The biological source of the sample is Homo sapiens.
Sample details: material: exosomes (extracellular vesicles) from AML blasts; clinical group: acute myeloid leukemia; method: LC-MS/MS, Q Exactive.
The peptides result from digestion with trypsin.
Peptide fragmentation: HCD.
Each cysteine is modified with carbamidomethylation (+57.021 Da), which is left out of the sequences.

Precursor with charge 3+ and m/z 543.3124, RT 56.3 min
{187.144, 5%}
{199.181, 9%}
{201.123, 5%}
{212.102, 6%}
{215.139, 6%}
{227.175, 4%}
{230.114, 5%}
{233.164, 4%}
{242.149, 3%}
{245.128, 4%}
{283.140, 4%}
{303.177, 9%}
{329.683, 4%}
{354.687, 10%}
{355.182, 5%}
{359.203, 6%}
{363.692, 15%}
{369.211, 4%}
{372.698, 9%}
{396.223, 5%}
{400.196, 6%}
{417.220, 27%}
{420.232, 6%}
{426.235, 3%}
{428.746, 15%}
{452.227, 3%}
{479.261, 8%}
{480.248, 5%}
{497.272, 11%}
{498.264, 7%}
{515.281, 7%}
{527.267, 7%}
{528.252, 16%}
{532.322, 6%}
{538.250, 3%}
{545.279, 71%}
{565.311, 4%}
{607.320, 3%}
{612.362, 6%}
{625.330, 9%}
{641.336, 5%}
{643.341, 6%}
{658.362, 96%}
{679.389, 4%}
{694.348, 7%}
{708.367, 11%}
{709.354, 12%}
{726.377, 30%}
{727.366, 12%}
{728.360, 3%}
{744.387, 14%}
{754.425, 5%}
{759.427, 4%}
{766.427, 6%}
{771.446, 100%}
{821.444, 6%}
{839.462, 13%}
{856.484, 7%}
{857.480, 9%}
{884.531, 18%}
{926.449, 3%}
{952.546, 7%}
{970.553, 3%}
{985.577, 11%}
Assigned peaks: y3 at 303.177 | y4 at 417.220 | y5 at 545.279 | y6 at 658.362 | y6²⁺ at 329.683 | y7 at 771.446 | y8 at 884.531 | y9 at 985.577 | b5 at 515.281 | b6 at 643.341 | b7 at 744.387 | b9 at 970.553 | y4-NH3 at 400.196 | y5-NH3 at 528.252 | y6-NH3 at 641.336 | y7-NH3 at 754.425 | b3-H2O at 283.140 | b4-H2O at 396.223 | b5-H2O at 497.272 | b6-H2O at 625.330 | b7-H2O at 726.377 | b7-NH3 at 727.366 | b8-H2O at 839.462 | b9-H2O at 952.546 | internal TL-CO at 187.144 | internal LL-CO at 199.181 | internal TQ-H2O at 212.102 | internal TL at 215.139 | internal LL at 227.175 | internal TQ at 230.114 | internal IQ at 242.149
Best candidate: QATLTQTLLIQNGAR
Chance of being right: 0.98
Could also be: none found
Modified residues: none
Bond coverage: 8 of 14
Protein match: Integrin alpha-5 (ITGA5, P08648)
Protein positions: 567-581
Species: Homo sapiens
Precursor neutral mass: 1626.915 Da